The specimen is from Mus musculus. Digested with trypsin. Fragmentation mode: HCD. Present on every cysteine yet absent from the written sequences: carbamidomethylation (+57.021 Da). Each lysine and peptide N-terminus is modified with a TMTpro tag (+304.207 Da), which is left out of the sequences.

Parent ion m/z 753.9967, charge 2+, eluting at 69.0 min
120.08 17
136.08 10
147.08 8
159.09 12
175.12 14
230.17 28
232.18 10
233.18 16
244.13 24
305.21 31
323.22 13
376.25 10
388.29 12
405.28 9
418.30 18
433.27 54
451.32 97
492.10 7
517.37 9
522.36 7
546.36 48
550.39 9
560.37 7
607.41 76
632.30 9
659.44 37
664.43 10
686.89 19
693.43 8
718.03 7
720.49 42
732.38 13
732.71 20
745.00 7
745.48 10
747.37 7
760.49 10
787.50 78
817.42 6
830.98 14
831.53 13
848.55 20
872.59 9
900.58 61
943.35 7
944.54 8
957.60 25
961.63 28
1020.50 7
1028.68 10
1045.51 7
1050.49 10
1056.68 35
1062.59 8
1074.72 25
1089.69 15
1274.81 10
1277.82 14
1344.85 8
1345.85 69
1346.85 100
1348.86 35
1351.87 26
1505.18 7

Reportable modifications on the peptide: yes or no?
None.

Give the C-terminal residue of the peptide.
Lysine, i.e. K.

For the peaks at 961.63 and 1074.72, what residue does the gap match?
For a gap of 113.09, the match is leucine or isoleucine (L/I), with residue mass 113.08.

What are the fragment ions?
451.32: y1
787.50: b4
607.41: y3
900.58: b5
433.27: b1
546.36: b2
720.49: y4
659.44: b3
1056.68: b7
305.21: whole tag
961.63: y6
1074.72: y7
957.60: b6
848.55: y5
831.53: y5-NH3
745.48: p-NH3^2
1028.68: a7
405.28: a1
550.39: y2
872.59: a5
745.00: p-H2O^2

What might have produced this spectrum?
1) QLLQIGVK (99%)

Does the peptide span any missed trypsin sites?
None were missed.

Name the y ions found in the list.
y1, y2, y3, y4, y5, y6 and y7.

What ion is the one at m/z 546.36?
The peak at m/z 546.36 is the ion b2, which here means the first 2 residues (QL), charge 1+.

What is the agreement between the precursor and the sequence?
The m/z should be 753.9968 in theory, so the error is -0.1 ppm.